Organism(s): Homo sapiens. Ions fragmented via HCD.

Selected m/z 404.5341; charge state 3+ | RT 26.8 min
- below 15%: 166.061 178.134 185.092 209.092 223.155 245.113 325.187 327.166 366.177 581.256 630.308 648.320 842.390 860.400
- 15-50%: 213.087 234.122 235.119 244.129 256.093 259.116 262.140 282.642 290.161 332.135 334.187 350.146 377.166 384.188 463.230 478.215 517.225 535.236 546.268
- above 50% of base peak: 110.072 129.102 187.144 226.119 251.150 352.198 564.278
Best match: TLHPDLGTDKD
Confidence: almost certain, 99%
Monoisotopic mass: 1210.5830 Da
Bonds covered: 6 of 10
From protein: L-lactate dehydrogenase A chain (LDHA, P00338)
Annotation:
110.07  H immonium
185.09  int PD-CO
187.14  a2
213.09  int PD
223.16  int LH-CO
235.12  int HP
244.13  y2-H2O
245.11  y2-NH3
251.15  int LH
259.12  y5-H2O++
262.14  y2
282.64  b5++
334.19  b3-H2O
350.15  int HPD
352.20  b3
377.17  y3
463.23  int LHPD
478.22  y4
517.23  y5-H2O
535.24  y5
546.27  b5-H2O
564.28  b5
630.31  y6-H2O
648.32  y6
842.39  y8-H2O
860.40  y8